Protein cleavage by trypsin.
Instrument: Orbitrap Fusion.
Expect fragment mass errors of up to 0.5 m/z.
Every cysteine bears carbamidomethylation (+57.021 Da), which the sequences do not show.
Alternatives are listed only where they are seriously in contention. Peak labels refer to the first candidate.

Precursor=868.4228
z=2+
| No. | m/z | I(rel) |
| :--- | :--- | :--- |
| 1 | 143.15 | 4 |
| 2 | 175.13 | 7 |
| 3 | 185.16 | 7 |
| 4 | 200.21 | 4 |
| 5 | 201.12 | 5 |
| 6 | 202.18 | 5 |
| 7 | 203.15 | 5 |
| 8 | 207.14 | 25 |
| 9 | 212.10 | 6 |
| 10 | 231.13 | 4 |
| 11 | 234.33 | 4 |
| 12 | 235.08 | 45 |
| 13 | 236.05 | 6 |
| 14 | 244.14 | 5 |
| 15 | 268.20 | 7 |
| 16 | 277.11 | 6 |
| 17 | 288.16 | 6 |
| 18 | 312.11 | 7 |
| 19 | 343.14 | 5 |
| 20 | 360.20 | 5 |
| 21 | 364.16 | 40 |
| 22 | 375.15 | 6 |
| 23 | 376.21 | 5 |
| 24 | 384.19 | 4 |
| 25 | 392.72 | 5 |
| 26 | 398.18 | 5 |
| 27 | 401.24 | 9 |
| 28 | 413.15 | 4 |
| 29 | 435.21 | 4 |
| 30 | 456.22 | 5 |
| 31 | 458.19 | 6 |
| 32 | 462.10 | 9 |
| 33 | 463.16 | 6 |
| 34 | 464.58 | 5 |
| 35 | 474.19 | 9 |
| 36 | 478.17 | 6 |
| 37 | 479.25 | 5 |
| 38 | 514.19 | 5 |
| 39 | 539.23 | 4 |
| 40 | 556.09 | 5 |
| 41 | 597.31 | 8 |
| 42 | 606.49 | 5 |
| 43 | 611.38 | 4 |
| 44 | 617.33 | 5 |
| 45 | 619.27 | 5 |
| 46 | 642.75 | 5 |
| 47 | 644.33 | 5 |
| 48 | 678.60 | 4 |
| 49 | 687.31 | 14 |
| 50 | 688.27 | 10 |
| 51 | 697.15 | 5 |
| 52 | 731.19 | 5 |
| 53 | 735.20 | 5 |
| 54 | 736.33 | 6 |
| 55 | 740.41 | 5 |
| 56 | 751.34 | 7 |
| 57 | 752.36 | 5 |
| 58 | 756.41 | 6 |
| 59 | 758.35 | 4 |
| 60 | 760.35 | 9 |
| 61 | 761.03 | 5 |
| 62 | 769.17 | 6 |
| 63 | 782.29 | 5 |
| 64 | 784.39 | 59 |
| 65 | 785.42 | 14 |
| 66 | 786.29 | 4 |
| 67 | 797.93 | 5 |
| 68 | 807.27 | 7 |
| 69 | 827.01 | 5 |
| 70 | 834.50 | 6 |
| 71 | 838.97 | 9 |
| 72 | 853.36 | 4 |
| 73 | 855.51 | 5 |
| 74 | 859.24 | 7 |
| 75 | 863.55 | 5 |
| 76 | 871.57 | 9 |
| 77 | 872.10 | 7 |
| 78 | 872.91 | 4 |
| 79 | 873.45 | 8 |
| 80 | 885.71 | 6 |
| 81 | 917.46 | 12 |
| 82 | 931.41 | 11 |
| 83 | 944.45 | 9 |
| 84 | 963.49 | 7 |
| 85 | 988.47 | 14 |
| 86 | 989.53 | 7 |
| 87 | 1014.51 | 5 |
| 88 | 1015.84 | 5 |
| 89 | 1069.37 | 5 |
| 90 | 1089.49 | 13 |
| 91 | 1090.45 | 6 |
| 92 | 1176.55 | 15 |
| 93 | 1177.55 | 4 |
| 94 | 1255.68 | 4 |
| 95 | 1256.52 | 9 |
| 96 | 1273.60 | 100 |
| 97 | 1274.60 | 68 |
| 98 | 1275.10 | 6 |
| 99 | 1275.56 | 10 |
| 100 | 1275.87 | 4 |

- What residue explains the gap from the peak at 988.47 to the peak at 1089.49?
  The observed gap, 101.02, agrees with the residue mass of threonine (T), 101.05.

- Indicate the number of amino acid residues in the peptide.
  A total of 16 residues.

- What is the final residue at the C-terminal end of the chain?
  R = arginine.

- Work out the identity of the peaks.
  y1 175.13
a2 207.14
b2 235.08
y3-NH3 343.14
y3 360.20
b3 364.16
a4 435.21
y4-H2O 456.22
y4 474.19
a6 619.27
y6 687.31
y7 784.39
y7 M+1 785.42
y8 931.41
y9 988.47
y9 M+1 989.53
y10 1089.49
y10 M+1 1090.45
y11 1176.55
y11 M+1 1177.55
y12-H2O 1255.68
y12-NH3 1256.52
y12 1273.60
y12 M+1 1274.60

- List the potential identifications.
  {"SFEVPSTGFPNVNQGR": "99%"}

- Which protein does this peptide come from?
  Type II and III secretion system protein (Tery_1609, Q115D6), residues 521 to 536.